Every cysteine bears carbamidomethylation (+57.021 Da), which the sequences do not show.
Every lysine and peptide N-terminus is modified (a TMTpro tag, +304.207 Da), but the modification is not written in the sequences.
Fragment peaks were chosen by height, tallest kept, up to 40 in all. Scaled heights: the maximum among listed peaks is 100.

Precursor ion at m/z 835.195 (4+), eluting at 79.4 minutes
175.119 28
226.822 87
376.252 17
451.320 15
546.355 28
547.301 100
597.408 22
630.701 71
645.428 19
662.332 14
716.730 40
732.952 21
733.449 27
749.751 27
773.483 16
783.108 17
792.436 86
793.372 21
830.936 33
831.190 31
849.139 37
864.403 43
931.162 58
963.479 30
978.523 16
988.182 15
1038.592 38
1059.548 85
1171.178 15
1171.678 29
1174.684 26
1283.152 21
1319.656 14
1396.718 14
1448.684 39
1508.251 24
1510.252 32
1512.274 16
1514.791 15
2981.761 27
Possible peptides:
- AGLVQAMNKRPDEEVQVAMDAAVMR (confidence 99%)
Mods: only the fixed ones | Theoretical neutral mass: 3336.7602 Da | Matched intensity: 62% | Cleavages seen: 15 of 24 | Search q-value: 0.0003 | Neutral mass: 3336.751 Da | Residues whose order the peaks leave open: G2-L3, A6-D12, V23-M24
Peak annotations: 547.301 -> y5, 792.436 -> b16+++, 630.701 -> b12+++, 931.162 -> b20+++, 864.403 -> y8, 716.730 -> b14+++, 1448.684 -> y13, 849.139 -> b18+++, 830.936 -> p-NH3++++, 831.190 -> p-NH3++++ isotope, 963.479 -> y9, 546.355 -> b3, 175.119 -> y1, 749.751 -> b15+++, 793.372 -> y7, 1283.152 -> y20++, 645.428 -> b4, 376.252 -> b1, 978.523 -> b22+++, 773.483 -> b5, 988.182 -> y24+++, 662.332 -> y6, 1319.656 -> y12, 1396.718 -> y22++

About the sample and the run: Sample: Bdellovibrio bacteriovorus HD100. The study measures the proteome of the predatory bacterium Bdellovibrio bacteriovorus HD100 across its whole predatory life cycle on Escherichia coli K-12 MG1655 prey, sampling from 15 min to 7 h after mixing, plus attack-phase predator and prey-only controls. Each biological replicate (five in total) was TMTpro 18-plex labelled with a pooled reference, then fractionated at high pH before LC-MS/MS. Conditions of this sample: strain: HD100 and K-12 MG1655; material: cell pellet; genotype: wild type; medium: Ca/HEPES buffer. The enzyme used for digestion was trypsin. Spectra were acquired on Orbitrap Fusion Lumos.